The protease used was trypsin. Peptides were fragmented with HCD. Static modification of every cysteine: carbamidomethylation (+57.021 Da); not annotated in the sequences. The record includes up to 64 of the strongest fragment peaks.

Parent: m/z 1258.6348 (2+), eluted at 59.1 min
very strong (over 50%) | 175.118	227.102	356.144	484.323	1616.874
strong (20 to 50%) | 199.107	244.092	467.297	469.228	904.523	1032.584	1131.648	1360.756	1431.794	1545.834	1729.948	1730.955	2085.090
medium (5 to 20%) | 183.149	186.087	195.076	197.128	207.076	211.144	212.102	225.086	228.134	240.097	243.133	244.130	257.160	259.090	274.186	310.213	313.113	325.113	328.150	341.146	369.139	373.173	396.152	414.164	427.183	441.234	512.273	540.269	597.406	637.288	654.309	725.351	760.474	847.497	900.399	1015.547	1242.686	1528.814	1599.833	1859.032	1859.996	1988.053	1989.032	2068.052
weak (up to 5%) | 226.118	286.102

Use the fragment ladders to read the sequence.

Precursor record: m/z 1258.6348 | charge 2+ | neutral mass 2515.255 Da.

Series: y; read from: C-terminus; start: water plus a proton (19.018):
y1 175.118: +156.100 = R
y2 274.186: +99.068 = V
y4 484.323: +210.137 = a gap that could be L/I + P
y5 597.406: +113.083 = L/I
y6 760.474: +163.068 = Y
y7 847.497: +87.023 = S
y8 904.523: +57.026 = G
y9 1032.584: +128.061 = Q
y10 1131.648: +99.064 = V
y12 1360.756: +229.108 = a gap that could be Q + T
y13 1431.794: +71.038 = A
y14 1545.834: +114.040 = N
y15 1616.874: +71.040 = A
y16 1729.948: +113.074 = L/I
y18 1988.053: +258.105 = tentatively E + E
y19 2085.090: +97.037 = P
Subtracting the last y ion from MH+: 431.17 = residues not identified by this step

Stepping through the b ions from the N-terminus, beginning from a proton (1.007):
b ion 244.092: +243.085 = a gap that could be D + Q, or E + N, or G + W
b ion 900.399: +656.307 = residues not identified by this step

The complement of y 2085.090 lies 188.09 from b 244.092: a gap that could be S + T

That gives (243.085 Da)(188.09 Da)P(258.105 Da)LANA(229.108 Da)VQGSYL(210.137 Da)VR; these steps do not settle the rest. L stands for leucine or isoleucine, which have the same mass.

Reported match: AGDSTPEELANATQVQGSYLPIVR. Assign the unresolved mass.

AGD weighs 243.086, for the gap of 243.085.
ST weighs 188.080, for the gap of 188.09.
EE weighs 258.085, for the gap of 258.105.
TQ weighs 229.106, for the gap of 229.108.
PI weighs 210.137, for the gap of 210.137.
Peptide mass: 2515.255 Da (calculated).

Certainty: 99%
Explained peaks:
175.118  y(1)
183.149  int. LP-CO
186.087  int. AN
199.107  int. TP
211.144  int. LP
227.102  int. PE
228.134  int. QV
243.133  int. EL
244.092  b(3)
257.160  y(2)-NH3
259.090  int. EE
274.186  y(2)
310.213  int. PIV
313.113  b(4)-H2O
328.150  int. TPE
356.144  int. PEE
414.164  b(5)-H2O
467.297  y(4)-NH3
469.228  int. PEEL
484.323  y(4)
540.269  int. PEELA
597.406  y(5)
654.309  int. PEELAN
760.474  y(6)
847.497  y(7)
900.399  b(9)
904.523  y(8)
1015.547  y(9)-NH3
1032.584  y(9)
1131.648  y(10)
1242.686  y(11)-NH3
1360.756  y(12)
1431.794  y(13)
1528.814  y(14)-NH3
1545.834  y(14)
1599.833  y(15)-NH3
1616.874  y(15)
1729.948  y(16)
1730.955  y(16) 13C
1988.053  y(18)
2068.052  y(19)-NH3
2085.090  y(19)